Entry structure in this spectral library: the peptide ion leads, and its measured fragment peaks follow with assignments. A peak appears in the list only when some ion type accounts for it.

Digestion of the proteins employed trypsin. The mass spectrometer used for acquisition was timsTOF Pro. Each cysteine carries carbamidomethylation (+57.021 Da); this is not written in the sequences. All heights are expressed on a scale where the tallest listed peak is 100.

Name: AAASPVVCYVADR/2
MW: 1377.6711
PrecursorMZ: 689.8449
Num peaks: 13
214.115 4 b3
283.137 3 b4-H2O
290.148 3 y2
327.165 3 AASP internal
361.179 7 y3
460.244 3 y4
609.802 4 y11-H2O++
610.283 3 y11-NH3++
783.340 24 y6
882.409 24 y7
981.483 13 y8
1078.531 100 y9
1165.564 25 y10
P(correct): 0.99

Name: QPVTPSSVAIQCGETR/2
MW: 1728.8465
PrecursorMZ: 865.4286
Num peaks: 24
307.176 2 b3-H2O
408.223 5 b4-H2O
409.207 10 b4-NH3
426.233 10 b4
593.289 10 b6-NH3
622.262 6 y5
697.350 2 b7
733.287 3 y6-NH3
750.310 11 y6
779.390 2 b8-NH3
849.451 2 b9-H2O
850.431 5 b9-NH3
856.422 36 prec-H2O++
863.400 12 y7
934.438 18 y8
1033.499 6 y9
1120.538 3 y10
1207.571 2 y11
1208.573 2 y11 13C
1286.600 5 y12-H2O
1304.619 75 y12
1405.669 23 y13
1601.784 11 y15
1729.847 100 prec
P(correct): 0.99

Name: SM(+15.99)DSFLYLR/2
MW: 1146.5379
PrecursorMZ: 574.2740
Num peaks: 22
261.158 2 FL internal
263.070 2 M(+15.99)D internal
271.173 2 y2-NH3
286.102 5 b3-CH4SO
288.199 5 y2
332.120 8 DSF-H2O internal
348.190 2 SFL internal
350.103 7 b3
350.132 7 DSF internal
424.222 2 FLY internal
434.239 6 y3-NH3
437.132 4 b4
451.262 30 y3
463.215 8 DSFL internal
547.321 6 y4-NH3
564.348 42 y4
711.415 56 y5
780.436 6 y6-H2O
798.448 87 y6
895.462 12 y7-H2O
913.473 100 y7
996.510 7 y8-CH4SO
P(correct): 0.99

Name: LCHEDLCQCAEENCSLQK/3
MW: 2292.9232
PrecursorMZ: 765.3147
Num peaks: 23
388.253 11 y3
411.179 14 b3
475.286 25 y4
540.219 10 b4
542.163 10 CHED internal
608.727 14 b9++
635.317 15 y5
655.246 30 b5
708.767 8 b11++
732.333 9 y6-NH3
740.339 16 a6
749.358 60 y6
759.305 13 prec-H2O+++
768.332 100 b6
878.401 78 y7
900.366 10 a7
928.359 49 b7
990.422 24 y8-NH3
1007.445 66 y8
1056.423 65 b8
1078.481 51 y9
1221.485 20 y10-NH3
1238.512 12 y10
P(correct): 0.99